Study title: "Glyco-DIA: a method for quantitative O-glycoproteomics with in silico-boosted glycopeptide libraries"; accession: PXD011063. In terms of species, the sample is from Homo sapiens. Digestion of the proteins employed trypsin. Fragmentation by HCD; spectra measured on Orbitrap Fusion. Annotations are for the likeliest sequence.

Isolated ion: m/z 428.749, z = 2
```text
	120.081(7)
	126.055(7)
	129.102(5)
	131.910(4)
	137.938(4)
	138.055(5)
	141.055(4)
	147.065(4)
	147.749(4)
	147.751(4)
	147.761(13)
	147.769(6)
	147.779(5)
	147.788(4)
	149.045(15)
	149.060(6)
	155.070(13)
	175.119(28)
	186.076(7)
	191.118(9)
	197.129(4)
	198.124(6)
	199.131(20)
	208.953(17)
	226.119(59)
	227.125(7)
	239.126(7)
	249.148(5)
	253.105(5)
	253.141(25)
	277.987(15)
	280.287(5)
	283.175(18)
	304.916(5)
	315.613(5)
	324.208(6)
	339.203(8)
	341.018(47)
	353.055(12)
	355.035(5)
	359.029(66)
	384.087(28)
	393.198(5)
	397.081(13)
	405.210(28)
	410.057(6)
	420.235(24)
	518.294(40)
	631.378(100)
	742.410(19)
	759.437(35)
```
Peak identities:
m/z 175.119: y1 +R
m/z 405.210: y3 +TE
m/z 518.294: y4 +L
m/z 631.378: y5 +L
m/z 759.437: y6 +Q
m/z 226.119: b2 +PQ
m/z 339.203: b3 +L
m/z 742.410: y6-NH3
m/z 198.124: a2
m/z 420.235: parent-NH3 2+
Proposed peptides: {"PQLLTER": "75%", "PQLTLER": "20%"}